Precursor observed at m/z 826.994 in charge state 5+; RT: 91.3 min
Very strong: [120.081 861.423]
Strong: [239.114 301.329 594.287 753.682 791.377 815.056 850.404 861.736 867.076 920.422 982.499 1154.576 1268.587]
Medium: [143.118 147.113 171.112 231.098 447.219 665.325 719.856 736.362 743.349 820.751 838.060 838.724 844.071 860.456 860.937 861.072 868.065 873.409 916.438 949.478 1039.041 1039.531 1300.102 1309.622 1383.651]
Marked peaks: immonium F (120.08); y1 (147.11); b2 (239.11); y4 (447.22); y5 (594.29); y6 (665.33); y7 (736.36); b14++ (743.35); b21+++ (753.68); b22+++ (791.38); b23+++ (815.06); b24+++ (844.07); y8 (850.40); b18-H2O++ (920.42); y9 (949.48); y12 (1268.59); b25-H2O++ (1300.10)
Shortlist:
  THLENNRFGGSGSQVDSARMNLASSFVN(deam)GFVNAAFGQDK, possible, 40%
Observed mass: 4129.934 Da

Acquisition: Biological source: Mus musculus. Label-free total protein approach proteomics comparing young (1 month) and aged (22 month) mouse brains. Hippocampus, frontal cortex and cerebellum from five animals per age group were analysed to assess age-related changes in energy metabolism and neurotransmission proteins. Recorded for this sample: strain: C57BL/10J; extract: SDS lysate, MED FASP LysC and trypsin digest. For digestion, trypsin was used. Acquired on Q Exactive HF with HCD.